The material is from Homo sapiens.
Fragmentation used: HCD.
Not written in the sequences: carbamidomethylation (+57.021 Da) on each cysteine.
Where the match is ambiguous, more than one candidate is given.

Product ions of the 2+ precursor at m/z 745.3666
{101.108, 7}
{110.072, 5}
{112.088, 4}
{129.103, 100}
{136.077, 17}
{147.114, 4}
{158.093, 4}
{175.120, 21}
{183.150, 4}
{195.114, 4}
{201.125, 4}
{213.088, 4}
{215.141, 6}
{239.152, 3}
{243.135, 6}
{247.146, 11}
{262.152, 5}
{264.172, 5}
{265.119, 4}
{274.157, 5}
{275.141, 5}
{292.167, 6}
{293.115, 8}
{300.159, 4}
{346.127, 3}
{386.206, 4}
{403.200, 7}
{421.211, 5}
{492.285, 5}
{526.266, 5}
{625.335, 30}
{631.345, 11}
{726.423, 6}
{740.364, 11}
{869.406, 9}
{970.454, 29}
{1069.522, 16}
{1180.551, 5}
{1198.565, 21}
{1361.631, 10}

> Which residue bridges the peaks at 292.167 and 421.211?
The difference is 129.044, which corresponds to glutamate (E), residue mass 129.043.

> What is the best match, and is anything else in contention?
1. KYEVTEDVYTSR, very strong

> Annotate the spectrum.
- y5, 625.335
- y8, 970.454
- y1, 175.120
- y10, 1198.565
- imm(Y), 136.077
- y9, 1069.522
- y6, 740.364
- y11, 1361.631
- y7, 869.406
- internal YE, 293.115
- a1, 101.108
- b3-H2O, 403.200
- b2, 292.167
- y4, 526.266
- b2-NH3, 275.141
- b2-H2O, 274.157
- b3, 421.211
- y10-H2O, 1180.551
- a2, 264.172
- y2, 262.152
- internal YT, 265.119
- y1-NH3, 158.093
- internal VT, 201.125
- imm(R-NH3), 112.088
- internal TED, 346.127

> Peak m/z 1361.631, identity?
The identity of the m/z 1361.631 peak is y11: the last 11 residues (YEVTEDVYTSR), charge 1+.